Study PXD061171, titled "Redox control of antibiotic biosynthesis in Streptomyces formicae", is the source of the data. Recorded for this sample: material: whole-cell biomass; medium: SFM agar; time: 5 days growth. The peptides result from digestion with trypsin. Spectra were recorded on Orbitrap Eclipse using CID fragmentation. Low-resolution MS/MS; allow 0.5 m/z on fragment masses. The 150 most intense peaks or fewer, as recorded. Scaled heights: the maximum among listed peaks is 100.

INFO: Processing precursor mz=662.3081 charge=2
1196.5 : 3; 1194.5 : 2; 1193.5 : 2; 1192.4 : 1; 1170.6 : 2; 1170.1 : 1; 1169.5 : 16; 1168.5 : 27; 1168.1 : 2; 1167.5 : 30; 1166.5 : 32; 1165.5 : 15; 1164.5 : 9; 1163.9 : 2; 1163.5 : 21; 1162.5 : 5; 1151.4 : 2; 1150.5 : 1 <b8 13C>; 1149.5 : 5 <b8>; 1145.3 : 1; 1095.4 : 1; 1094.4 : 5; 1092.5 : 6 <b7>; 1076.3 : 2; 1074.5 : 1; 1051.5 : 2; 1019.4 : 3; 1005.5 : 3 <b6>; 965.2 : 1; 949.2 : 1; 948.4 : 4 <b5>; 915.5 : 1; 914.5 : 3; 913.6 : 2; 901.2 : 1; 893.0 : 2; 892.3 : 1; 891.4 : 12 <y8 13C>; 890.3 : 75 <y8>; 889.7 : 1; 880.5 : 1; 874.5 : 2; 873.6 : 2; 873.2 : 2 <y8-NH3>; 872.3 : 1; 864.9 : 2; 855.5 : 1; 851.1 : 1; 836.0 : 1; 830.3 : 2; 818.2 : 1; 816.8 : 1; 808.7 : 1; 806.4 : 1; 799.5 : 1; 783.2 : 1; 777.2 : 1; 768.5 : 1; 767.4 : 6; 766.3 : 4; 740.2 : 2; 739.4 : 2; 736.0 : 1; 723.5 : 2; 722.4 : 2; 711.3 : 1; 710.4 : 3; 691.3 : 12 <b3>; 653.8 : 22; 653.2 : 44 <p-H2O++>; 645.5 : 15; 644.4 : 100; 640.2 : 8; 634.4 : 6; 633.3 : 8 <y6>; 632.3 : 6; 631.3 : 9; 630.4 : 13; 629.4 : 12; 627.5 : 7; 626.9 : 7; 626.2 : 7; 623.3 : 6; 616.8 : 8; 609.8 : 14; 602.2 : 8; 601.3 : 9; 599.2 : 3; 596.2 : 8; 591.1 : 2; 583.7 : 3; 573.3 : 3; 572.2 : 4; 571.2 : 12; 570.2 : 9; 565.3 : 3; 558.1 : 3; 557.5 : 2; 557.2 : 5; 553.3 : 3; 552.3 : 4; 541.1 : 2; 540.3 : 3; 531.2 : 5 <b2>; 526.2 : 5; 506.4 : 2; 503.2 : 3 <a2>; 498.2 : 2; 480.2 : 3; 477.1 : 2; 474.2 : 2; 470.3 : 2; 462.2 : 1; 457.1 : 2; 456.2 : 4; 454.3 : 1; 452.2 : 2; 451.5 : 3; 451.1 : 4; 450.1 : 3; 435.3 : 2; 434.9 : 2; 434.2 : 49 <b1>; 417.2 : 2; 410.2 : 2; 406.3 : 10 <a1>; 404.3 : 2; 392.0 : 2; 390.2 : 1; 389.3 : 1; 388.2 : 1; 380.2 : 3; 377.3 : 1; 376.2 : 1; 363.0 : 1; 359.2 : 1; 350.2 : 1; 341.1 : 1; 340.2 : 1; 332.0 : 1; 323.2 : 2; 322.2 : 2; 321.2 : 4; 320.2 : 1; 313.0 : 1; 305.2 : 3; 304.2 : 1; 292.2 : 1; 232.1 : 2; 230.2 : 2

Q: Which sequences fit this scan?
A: [TMTpro]-EPC[Carbamidomethyl]PC[Carbamidomethyl]GSGR 0.99

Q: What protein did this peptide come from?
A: SEC-C domain-containing protein (J4032_36130, A0ABY3WU31), residues 27 to 35; the same sequence is also encoded elsewhere (other genes: 1).

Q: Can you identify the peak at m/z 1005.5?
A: The peak at m/z 1005.5 is assigned to b6, which represents the first 6 residues (EPCPCG), charge 1+.